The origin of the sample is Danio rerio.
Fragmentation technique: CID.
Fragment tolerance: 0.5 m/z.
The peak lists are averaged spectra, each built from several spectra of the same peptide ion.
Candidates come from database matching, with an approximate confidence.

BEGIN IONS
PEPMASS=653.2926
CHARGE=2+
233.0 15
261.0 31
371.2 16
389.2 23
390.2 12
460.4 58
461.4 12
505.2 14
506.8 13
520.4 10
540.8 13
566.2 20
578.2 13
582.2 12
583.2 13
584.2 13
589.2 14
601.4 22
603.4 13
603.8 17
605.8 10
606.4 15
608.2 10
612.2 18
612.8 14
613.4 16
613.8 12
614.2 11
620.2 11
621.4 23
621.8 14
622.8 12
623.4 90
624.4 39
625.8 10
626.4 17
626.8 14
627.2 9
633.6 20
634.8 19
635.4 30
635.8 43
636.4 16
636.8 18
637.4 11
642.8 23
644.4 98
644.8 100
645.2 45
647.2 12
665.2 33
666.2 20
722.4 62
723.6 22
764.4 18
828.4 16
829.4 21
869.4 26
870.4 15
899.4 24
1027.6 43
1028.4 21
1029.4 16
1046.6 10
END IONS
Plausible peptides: {"YDGTM[+15.9949]VYAQNK": 0.99}
Mods: oxidation on M5
Matched intensity: 43%
Cleavages seen: 6 of 10
Annotated peaks: 389.2 [y3], 460.4 [y4], 623.4 [y5], 722.4 [y6], 869.4 [y7], 1027.6 [y9], 584.2 [b5], 371.2 [y3-H2O], 566.2 [b5-H2O], 665.2 [b6-H2O], 828.4 [b7-H2O], 899.4 [b8-H2O], 261.0 [y2 or b2-H2O], 644.4 [p-H2O++], 461.4 [y4 M+1], 624.4 [y5 M+1], 723.6 [y6 M+1], 870.4 [y7 M+1]